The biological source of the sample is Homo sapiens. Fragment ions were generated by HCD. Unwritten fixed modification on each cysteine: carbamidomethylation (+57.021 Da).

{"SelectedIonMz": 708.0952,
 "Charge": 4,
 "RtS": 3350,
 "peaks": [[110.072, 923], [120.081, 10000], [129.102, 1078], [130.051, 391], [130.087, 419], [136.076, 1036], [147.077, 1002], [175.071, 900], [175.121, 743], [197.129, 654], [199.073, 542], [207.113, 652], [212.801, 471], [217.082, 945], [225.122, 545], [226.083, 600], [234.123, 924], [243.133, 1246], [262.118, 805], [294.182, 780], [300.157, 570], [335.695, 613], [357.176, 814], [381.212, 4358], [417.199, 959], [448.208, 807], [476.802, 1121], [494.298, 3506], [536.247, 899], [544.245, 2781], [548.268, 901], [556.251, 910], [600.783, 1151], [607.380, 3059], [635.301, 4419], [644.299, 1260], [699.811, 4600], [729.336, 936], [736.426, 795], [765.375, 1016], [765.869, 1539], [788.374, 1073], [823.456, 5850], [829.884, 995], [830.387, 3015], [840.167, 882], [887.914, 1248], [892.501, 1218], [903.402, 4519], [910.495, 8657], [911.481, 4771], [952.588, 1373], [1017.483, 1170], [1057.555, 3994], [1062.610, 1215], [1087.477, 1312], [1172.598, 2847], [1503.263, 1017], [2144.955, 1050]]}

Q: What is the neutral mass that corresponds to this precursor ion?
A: The m/z less the proton mass (1.00728), all multiplied by 4, is 2828.352 Da.

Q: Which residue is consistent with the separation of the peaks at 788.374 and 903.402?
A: Difference 115.028, in line with aspartate (D) (residue mass 115.027).

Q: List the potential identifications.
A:
* SSPHHLEDPSLSELENFSSEIISFK | 99%

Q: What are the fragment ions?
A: y2 = 294.182, y3 = 381.212, y4 = 494.298, y5 = 607.380, y6 = 736.426, y7 = 823.456, y8 = 910.495, y9 = 1057.555, b2 = 175.071, b7 = 788.374, b8 = 903.402, b10 = 1087.477, b10++ = 544.245, b11++ = 600.783, b12++ = 644.299, b14++ = 765.375, b15++ = 829.884, y1-H2O = 129.102, y1-NH3 = 130.087, b12-H2O++ = 635.301, b13-H2O++ = 699.811, a2 = 147.077, int(SE-H2O) = 199.073, int(SE) = 217.082, int(LE-H2O) = 225.122, int(NF-CO) = 234.123, int(LE) = 243.133, int(NF) = 262.118, int(LEN) = 357.176, int(SLSE) = 417.199, int(PHHLED) = 729.336, H immonium = 110.072, F immonium = 120.081

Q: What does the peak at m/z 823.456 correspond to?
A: The ion at m/z 823.456 is y7, corresponding to the last 7 residues (SEIISFK), charge 1+.

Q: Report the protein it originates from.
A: Fasciculation and elongation protein zeta-1 (FEZ1, Q99689), residues 33 to 57.

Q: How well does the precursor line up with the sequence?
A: The calculated m/z comes out at 708.0949, for an error of +0.4 ppm.

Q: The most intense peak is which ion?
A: Ion F immonium is the peak at m/z 120.081: the immonium ion of phenylalanine.